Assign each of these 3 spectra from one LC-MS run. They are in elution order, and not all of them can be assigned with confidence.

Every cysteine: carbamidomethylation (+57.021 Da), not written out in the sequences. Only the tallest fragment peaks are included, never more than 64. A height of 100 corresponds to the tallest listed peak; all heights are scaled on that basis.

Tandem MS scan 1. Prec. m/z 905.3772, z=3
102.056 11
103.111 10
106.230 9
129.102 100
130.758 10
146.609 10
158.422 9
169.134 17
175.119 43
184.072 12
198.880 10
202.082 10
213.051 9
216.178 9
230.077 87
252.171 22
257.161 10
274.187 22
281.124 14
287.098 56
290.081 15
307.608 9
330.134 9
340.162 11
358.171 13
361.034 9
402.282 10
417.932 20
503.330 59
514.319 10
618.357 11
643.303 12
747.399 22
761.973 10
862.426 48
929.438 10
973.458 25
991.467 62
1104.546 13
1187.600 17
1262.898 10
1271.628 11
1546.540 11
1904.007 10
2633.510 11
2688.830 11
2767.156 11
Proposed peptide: NDGVKESSES[Phospho]TNTT[Phospho]IEDEDTKVR (prob. 15%); alternatively NDGVKESS[Phospho]ESTNTT[Phospho]IEDEDTKVR (prob. 10%); alternatively NDGVKES[Phospho]SESTNTT[Phospho]IEDEDTKVR (prob. 10%); alternatively NDGVKESSEST[Phospho]NTT[Phospho]IEDEDTKVR (prob. 10%); alternatively none of these (prob. 55%)
Observed mass: 2713.110 Da
Labelled peaks (first sequence):
mz,ion
230.08,b2
991.47,y8
503.33,y4
287.10,b3
862.43,y7
175.12,y1
973.46,y8-H2O
252.17,y4++
747.40,y6
274.19,y2
1187.60,y10-H3PO4
1104.55,y9
643.30,b6
618.36,y5
102.06,immonium E
202.08,a2
402.28,y3
257.16,y2-NH3
213.05,b2-NH3

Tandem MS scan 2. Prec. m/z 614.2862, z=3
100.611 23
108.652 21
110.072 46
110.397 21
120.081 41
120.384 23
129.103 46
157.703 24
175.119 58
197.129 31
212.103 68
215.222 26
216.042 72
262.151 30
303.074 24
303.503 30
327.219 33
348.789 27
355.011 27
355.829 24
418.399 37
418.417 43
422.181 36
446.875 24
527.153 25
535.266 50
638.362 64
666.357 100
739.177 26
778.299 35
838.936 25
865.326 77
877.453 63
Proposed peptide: [Gln->pyro-Glu]-QLVRGEPNVSY[Phospho]ICSR (prob. 99%)
Modified residues: cyclisation to pyroglutamate on the N-terminus and phosphorylation on Y11
Error: +1.6 ppm
Observed mass: 1839.837 Da
Order taken from the database: Q1-E6, P7-N8
Labelled peaks:
mz,ion
666.36,b6
865.33,y6
216.04,immonium Y(ph)
638.36,a6
877.45,b8
175.12,y1
535.27,y4
422.18,y3
778.30,y5
197.13,a2
262.15,y2

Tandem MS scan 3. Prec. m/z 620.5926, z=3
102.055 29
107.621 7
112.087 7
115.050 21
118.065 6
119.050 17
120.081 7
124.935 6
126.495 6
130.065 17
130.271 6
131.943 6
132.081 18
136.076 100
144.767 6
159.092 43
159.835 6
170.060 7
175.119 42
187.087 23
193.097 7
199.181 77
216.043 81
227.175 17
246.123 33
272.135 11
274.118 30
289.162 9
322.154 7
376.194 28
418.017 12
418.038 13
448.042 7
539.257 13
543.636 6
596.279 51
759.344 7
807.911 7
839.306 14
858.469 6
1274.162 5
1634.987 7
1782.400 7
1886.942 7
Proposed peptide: LISWYDNEY[Phospho]GYSNR (prob. 70%); alternatively LISWY[Phospho]DNEYGYSNR (prob. 25%)
Observed mass: 1858.756 Da
Labelled peaks (first sequence):
mz,ion
136.08,immonium Y
216.04,immonium Y(ph)
199.18,a2
596.28,y5
159.09,immonium W
175.12,y1
246.12,int SW-CO
274.12,int SW
102.06,immonium E
376.19,y3
227.18,b2
839.31,y6
539.26,y4
272.14,y2-NH3
289.16,y2
112.09,immonium R-NH3

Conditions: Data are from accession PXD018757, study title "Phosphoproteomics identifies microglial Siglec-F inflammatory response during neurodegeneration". Material from Mus musculus was analysed. Phosphoproteomics of mouse models of neurodegeneration (CK-p25, 5XFAD, Tau P301S) in hippocampus and cortex, compared with wild-type or control mice. TMT-multiplexed peptides were enriched for phosphotyrosine, MAPK/CDK substrate motifs or global phosphopeptides. Digestion of the proteins employed trypsin. Acquired with HCD fragmentation.